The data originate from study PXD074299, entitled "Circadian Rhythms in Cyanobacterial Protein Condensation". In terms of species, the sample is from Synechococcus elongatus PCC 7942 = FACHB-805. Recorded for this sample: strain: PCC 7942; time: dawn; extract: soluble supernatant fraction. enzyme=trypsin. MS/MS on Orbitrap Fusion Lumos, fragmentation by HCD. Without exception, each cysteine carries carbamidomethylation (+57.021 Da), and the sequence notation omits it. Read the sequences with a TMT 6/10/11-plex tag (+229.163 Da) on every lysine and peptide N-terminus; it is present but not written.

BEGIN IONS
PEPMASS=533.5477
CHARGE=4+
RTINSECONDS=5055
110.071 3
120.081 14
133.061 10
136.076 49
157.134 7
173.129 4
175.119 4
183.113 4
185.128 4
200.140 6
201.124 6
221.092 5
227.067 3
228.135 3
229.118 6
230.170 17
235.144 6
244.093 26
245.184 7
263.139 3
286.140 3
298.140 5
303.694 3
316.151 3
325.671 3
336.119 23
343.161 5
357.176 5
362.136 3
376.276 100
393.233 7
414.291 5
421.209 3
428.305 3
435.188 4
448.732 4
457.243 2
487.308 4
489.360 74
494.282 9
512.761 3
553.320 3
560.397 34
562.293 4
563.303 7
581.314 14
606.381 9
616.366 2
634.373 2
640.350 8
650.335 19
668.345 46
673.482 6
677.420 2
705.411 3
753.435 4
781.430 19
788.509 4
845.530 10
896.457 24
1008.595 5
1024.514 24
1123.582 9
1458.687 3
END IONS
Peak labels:
136.08 → Y immonium
157.13 → int LA-CO
173.13 → int SL-CO
183.11 → int SL-H2O
185.13 → int LA
200.14 → int QV-CO
201.12 → int SL
221.09 → int YG
228.14 → int QV
229.12 → int LD
230.17 → whole tag
235.14 → int VY-CO
244.09 → int DQ
245.18 → y2++
263.14 → int VY
286.14 → int GDL
298.14 → int SLD-H2O
316.15 → int SLD
336.12 → int YGD
343.16 → int DQV
357.18 → int LDQ
376.28 → y1
393.23 → b1
435.19 → int VYGD
489.36 → y2
494.28 → b2
553.32 → a3
560.40 → y3
563.30 → b3-H2O
581.31 → b3
640.35 → a4
650.34 → b4-H2O
668.35 → b4
673.48 → y4
753.44 → a5
781.43 → b5
788.51 → y5
845.53 → y6
896.46 → b6
1008.60 → y7
1024.51 → b7
1123.58 → b8
1458.69 → b11
Best match: YTSSLDQVYGDLALK
Probability correct: 99%
Elemental formula: C91[13C]8H157N19[15N]2O30
Monoisotopic mass: 2130.1614 Da
Precursor mass error: +0.1 ppm
Intensity explained: 88%
Bonds covered: 14 of 14
Measured neutral mass: 2130.162 Da